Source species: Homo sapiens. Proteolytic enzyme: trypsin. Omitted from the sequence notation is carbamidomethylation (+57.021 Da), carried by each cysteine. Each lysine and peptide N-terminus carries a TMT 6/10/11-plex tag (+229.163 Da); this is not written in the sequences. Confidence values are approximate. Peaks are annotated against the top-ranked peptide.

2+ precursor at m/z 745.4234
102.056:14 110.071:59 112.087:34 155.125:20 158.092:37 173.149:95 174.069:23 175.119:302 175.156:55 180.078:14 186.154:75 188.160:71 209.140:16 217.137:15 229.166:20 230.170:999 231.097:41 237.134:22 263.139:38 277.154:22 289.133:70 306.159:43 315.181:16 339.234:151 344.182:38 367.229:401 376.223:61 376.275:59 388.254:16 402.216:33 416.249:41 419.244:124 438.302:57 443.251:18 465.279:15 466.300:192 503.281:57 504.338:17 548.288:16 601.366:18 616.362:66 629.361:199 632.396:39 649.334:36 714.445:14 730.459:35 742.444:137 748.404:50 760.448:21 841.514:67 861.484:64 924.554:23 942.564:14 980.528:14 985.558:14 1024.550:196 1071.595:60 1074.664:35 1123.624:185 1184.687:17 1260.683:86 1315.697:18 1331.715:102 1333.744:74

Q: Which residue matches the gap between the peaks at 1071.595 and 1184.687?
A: The observed gap, 113.092, agrees with the residue mass of leucine or isoleucine (L/I), 113.084.

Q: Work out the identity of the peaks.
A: 102.056 = imm(E), 110.071 = imm(H), 112.087 = imm(R-NH3), 158.092 = y1-NH3, 175.119 = y1, 230.170 = intact tag, 231.097 = internal TE, 263.139 = internal VY, 277.154 = internal YL, 289.133 = y2-NH3, 306.159 = y2, 339.234 = a1, 344.182 = internal TEL, 367.229 = b1, 376.223 = internal VYL, 402.216 = y3-NH3, 419.244 = y3, 438.302 = a2, 443.251 = internal LVTE, 466.300 = b2, 548.288 = y4, 601.366 = a3, 629.361 = b3, 649.334 = y5, 714.445 = a4, 742.444 = b4, 748.404 = y6, 841.514 = b5, 861.484 = y7, 924.554 = b6-H2O, 942.564 = b6, 1024.550 = y8, 1071.595 = b7, 1123.624 = y9, 1184.687 = b8

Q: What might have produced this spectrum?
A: HVYLVTELMR, 99%

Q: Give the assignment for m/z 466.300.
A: At m/z 466.300: b2, corresponding to the first 2 residues (HV), charge 1+.

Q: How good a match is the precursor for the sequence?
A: The deviation from the calculated m/z of 745.4236 is -0.2 ppm.

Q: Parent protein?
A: Ribosomal protein S6 kinase alpha-1 (RPS6KA1, Q15418), residues 484 to 493.

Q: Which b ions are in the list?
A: b1, b2, b3, b4, b5, b6, b7 and b8.